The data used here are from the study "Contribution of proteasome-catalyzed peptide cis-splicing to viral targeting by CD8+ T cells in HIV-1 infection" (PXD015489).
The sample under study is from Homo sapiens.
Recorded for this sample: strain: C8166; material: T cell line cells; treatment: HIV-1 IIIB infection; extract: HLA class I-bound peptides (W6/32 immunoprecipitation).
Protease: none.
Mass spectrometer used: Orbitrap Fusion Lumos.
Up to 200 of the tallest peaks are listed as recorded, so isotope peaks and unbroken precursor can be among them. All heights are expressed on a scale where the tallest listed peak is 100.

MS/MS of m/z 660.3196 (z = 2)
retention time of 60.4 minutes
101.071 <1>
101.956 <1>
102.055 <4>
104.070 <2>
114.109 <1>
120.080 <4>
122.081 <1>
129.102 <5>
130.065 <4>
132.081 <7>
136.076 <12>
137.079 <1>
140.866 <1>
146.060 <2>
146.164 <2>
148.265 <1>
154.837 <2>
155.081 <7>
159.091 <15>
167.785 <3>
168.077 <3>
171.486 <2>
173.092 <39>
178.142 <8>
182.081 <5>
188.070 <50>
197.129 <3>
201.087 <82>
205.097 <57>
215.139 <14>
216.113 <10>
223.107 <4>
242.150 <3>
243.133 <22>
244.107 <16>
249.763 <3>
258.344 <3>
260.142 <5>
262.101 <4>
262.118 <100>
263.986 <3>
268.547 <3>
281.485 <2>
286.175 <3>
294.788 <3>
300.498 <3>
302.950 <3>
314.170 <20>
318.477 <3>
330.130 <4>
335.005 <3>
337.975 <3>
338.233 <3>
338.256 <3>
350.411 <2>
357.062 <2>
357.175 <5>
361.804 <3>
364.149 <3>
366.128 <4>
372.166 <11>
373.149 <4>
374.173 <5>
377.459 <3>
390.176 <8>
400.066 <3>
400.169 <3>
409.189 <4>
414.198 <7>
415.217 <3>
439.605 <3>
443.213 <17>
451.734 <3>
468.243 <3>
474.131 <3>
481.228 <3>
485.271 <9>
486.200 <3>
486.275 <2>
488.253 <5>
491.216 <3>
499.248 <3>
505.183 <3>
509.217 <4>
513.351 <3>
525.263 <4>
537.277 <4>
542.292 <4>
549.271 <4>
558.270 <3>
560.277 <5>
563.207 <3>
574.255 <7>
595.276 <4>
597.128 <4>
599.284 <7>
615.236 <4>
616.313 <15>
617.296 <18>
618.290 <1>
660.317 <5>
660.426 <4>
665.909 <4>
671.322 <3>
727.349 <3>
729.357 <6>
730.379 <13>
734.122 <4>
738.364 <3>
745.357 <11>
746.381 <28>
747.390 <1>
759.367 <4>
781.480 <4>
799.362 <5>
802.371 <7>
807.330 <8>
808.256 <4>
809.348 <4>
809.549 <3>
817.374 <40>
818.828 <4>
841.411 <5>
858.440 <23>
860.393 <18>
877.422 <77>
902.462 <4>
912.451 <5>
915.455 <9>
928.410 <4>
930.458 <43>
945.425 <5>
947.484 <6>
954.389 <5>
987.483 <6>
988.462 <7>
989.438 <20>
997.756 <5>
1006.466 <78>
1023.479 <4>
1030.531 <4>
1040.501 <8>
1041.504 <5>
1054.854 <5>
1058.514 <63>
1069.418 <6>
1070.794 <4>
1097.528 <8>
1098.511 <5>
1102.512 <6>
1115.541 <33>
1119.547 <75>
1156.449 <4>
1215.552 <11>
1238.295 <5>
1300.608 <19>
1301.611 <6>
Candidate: AELEMKDIQGW
Chance of being right: 99%
Theoretical neutral mass: 1318.6227 Da
Precursor error: +1.4 ppm
Cleavages seen: 9 of 10
Neutral mass: 1318.625 Da
Fragment assignments: 205.097 y1, 262.118 y2, 390.176 y3, 618.290 y5, 746.381 y6, 877.422 y7, 1006.466 y8, 1119.547 y9, 560.277 y9(2+), 201.087 b2, 314.170 b3, 443.213 b4, 574.255 b5, 817.374 b7, 409.189 b7(2+), 930.458 b8, 1058.514 b9, 1115.541 b10, 558.270 b10(2+), 244.107 y2-H2O, 372.166 y3-H2O, 373.149 y3-NH3, 729.357 y6-NH3, 860.393 y7-NH3, 988.462 y8-H2O, 989.438 y8-NH3, 1102.512 y9-NH3, 799.362 b7-H2O, 912.451 b8-H2O, 1040.501 b9-H2O, 1097.528 b10-H2O, 1098.511 b10-NH3, 549.271 b10-H2O(2+), 173.092 a2, 286.175 a3, 415.217 a4, 902.462 a8, 660.317 parent(2+), 215.139 internal EL-CO, 242.150 internal IQ, 243.133 internal EL, 260.142 internal MK, 357.175 internal DIQ, 374.173 internal LEM, 414.198 internal DIQG, 485.271 internal KDIQ, 488.253 internal MKDI, 101.071 immonium Q, 102.055 immonium E, 159.091 immonium W, 486.275 internal KDIQ iso1, 747.390 y6 iso1, 1041.504 b9-H2O iso1